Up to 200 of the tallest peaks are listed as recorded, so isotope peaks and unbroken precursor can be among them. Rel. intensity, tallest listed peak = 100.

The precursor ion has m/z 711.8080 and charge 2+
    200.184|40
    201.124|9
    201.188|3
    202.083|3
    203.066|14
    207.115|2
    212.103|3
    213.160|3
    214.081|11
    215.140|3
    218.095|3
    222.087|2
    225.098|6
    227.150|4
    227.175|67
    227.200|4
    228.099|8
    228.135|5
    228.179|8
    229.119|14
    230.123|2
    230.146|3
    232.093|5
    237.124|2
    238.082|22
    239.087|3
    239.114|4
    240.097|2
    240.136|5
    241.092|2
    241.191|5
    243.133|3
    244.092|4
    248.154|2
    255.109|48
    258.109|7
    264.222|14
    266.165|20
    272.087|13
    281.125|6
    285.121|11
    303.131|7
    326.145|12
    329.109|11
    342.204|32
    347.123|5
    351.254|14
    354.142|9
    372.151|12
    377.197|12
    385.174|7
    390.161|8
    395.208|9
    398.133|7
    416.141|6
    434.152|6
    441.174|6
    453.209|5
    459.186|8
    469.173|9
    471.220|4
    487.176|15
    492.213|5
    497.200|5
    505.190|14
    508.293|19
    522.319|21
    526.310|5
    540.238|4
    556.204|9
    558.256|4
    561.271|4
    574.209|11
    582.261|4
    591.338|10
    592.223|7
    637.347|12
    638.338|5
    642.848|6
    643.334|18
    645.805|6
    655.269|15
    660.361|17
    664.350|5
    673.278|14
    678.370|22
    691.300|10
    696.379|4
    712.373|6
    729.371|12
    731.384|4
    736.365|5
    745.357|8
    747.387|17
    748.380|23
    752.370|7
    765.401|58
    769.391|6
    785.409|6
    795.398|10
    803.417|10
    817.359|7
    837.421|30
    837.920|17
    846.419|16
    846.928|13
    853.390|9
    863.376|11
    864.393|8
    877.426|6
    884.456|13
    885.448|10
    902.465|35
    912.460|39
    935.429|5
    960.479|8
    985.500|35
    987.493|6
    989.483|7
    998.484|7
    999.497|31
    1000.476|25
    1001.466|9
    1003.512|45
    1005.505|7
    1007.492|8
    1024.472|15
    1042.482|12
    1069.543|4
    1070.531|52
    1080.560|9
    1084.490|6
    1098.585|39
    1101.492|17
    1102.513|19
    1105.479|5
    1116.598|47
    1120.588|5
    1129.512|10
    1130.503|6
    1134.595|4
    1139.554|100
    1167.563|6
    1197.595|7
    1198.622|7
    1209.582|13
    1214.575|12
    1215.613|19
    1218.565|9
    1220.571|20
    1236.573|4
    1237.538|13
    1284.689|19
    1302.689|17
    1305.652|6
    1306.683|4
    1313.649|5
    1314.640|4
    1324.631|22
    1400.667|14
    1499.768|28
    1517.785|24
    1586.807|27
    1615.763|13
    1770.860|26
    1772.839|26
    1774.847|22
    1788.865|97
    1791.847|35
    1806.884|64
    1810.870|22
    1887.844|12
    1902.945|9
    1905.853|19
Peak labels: 266.17 y2 +DK[+4.0251], 395.21 y3 +E, 508.29 y4 +L, 765.40 y6 +QE, 912.46 y7 +F, 999.50 y8 +S, 1070.53 y9 +A, 1237.54 y10 +S[+79.9663], 248.15 y2-H2O, 377.20 y3-H2O, 747.39 y6-H2O, 1139.55 y10-H3PO4, 255.11 b3-H3PO4, 326.15 b4-H3PO4, 817.36 b8-H3PO4, 492.21 internal SFQE
Sequence: NAS[+79.9663]ASFQELEDK[+4.0251], probability 0.98
Molecular formula: C56H84[2H]4N15O26P
Mass error: +0.1 ppm
Explained intensity: 18%
Protein: DnaJ homolog subfamily C member 2 (DNAJC2, Q99543)
Protein positions: 45-56

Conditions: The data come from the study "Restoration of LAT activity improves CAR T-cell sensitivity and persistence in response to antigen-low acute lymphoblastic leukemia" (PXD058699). Derived from Homo sapiens. Peptides were produced with trypsin as the protease. For these measurements the instrument was Q Exactive HF-X. The peak lists were processed by MaxQuant, which moves fragments of known charge to their 1+ m/z.